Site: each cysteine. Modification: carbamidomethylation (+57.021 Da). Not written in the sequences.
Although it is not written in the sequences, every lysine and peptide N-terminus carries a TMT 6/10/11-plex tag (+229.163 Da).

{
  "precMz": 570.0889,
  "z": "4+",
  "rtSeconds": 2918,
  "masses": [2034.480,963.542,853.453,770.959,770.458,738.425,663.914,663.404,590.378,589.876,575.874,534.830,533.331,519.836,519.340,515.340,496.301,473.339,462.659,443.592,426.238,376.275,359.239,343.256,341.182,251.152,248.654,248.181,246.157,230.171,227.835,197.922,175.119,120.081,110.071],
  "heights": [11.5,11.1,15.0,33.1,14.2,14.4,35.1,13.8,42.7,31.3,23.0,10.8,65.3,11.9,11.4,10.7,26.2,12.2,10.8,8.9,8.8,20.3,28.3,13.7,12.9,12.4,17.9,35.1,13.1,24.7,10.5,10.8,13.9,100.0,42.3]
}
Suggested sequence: LLRPAVGEIFVDELHLAR
Confidence: very strong, 99%
Mods: only the fixed ones
Formula: C102[13C]4H174N27[15N]O27
Monoisotopic mass: 2276.3208 Da
Mass error: +2.5 ppm
Matched intensity: 63%
Cleavages seen: 10 of 17
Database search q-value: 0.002
Organism: Homo sapiens
Order taken from the database: L2-E8, E13-L14
Assignments: 110.071 is imm H | 120.081 is imm F | 175.119 is y1 | 230.171 is intact tag | 246.157 is y2 | 248.654 is y4^2+ | 251.152 is internal LH | 343.256 is b1 | 359.239 is y3 | 496.301 is y4 | 533.331 is b8^2+ | 589.876 is b9^2+ | 590.378 is b9^2+ 13C | 663.404 is b10^2+ | 738.425 is y6 | 770.458 is b12^2+ | 853.453 is y7

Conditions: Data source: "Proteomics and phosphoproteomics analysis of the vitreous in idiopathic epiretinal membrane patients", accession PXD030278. Material from Homo sapiens was analysed. Vitreous lysed with protease and phosphatase inhibitors, acetone-precipitated, trypsin-digested, TMT-labelled, high-pH RP fractionated into 9 fractions, IMAC phosphopeptide enrichment; nanoLC-MS/MS on Orbitrap Exploris 480 with FAIMS, DDA HCD. Recorded for this sample: material: vitreous humor. Digestion was done with trypsin. Tandem mass spectra were obtained on Orbitrap Exploris 480 by means of HCD fragmentation.